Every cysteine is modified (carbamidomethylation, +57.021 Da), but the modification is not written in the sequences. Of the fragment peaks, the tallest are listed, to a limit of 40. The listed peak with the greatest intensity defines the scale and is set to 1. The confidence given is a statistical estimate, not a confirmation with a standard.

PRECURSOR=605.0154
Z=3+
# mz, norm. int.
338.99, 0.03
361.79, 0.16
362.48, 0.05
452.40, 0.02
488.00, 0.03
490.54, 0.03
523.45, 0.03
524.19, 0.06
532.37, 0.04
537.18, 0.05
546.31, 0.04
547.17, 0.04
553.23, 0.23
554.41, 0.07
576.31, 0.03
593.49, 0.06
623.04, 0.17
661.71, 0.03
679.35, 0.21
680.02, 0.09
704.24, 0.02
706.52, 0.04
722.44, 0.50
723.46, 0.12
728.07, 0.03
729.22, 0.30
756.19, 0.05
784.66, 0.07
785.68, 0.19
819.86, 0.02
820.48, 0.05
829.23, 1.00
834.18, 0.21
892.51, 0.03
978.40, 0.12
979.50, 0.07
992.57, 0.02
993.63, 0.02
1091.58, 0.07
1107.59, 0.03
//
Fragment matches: 361.79 y6²⁺; 490.54 y9²⁺; 546.31 b12²⁺; 553.23 y16³⁺; 623.04 y12²⁺; 679.35 y13²⁺; 706.52 b7; 722.44 y6; 723.46 y6 13C; 728.07 b15²⁺; 729.22 y14²⁺; 784.66 b16²⁺; 785.68 y15²⁺; 829.23 y16²⁺; 834.18 b17²⁺; 892.51 y8; 978.40 b11; 1091.58 b12; 1107.59 y11
Hits:
- GVSLVLHGASGLPHELVK | near certain
Precursor error: -0.8 ppm | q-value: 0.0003 | Source protein: Fructose/tagatose bisphosphate aldolase (P0603C10.39-1, B9FSL7) | Residues: 1300-1317 | Residues whose order the peaks leave open: G1-V2, G8-A9, P13-E15

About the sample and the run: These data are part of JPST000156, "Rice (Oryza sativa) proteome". Sample species: Oryza sativa. Tryptic digests of cultured rice cell proteins, optionally fractionated by SCX or IEF; nanoLC-MS/MS on an LTQ Orbitrap hybrid ion trap-orbitrap. The sample: material: undifferentiated cultured cells; extract: tryptic digest. Proteins were subjected to digestion with trypsin. Spectra from LTQ Orbitrap. The fragment scans are low resolution (about ±0.5 m/z).